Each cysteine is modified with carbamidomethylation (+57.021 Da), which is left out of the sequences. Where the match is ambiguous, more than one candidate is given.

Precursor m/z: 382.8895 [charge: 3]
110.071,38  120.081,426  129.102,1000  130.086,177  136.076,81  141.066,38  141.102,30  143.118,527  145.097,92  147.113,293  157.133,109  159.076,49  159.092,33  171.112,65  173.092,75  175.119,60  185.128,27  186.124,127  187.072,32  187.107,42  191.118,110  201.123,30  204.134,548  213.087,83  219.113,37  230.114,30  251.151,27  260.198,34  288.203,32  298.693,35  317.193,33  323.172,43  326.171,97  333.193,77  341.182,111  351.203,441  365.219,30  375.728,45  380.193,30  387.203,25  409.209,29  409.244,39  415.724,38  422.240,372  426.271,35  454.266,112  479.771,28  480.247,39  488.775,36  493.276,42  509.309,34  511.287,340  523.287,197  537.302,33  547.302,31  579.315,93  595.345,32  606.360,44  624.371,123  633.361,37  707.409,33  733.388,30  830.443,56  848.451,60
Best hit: GIKPDLTAFGK
P(correct): 99%
Other contenders: none
Monoisotopic mass: 1145.6445 Da; Matched intensity: 82%; Cleavages seen: 8 of 10; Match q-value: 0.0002; Source protein: Glutamate-1-semialdehyde 2,1-aminomutase (hemL, A0A857DP79); Neutral mass: 1145.647 Da
What each peak is: imm(F) (120.08), y1-H2O (129.10), y1-NH3 (130.09), b3-H2O^2 (141.10), a2 (143.12), internal TA-CO (145.10), y1 (147.11), b2 (171.11), internal TA (173.09), y2-H2O (186.12), y2-NH3 (187.11), internal AF-CO (191.12), y2 (204.13), internal PD (213.09), internal AF (219.11), internal PDL (326.17), y3-H2O (333.19), internal KPD (341.18), y3 (351.20), y8-H2O^2 (415.72), y4 (422.24), internal IKPD (454.27), y9-H2O^2 (479.77), y9^2 (488.78), b5-H2O (493.28), b5 (511.29), y5 (523.29), b6-H2O (606.36), b6 (624.37), b7-H2O (707.41), y7-H2O (733.39), y8-H2O (830.44), y8 (848.45)

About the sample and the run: The sample was sourced from Dehalobacter restrictus. Enzyme: trypsin. Measured on Orbitrap Exploris 480 (HCD).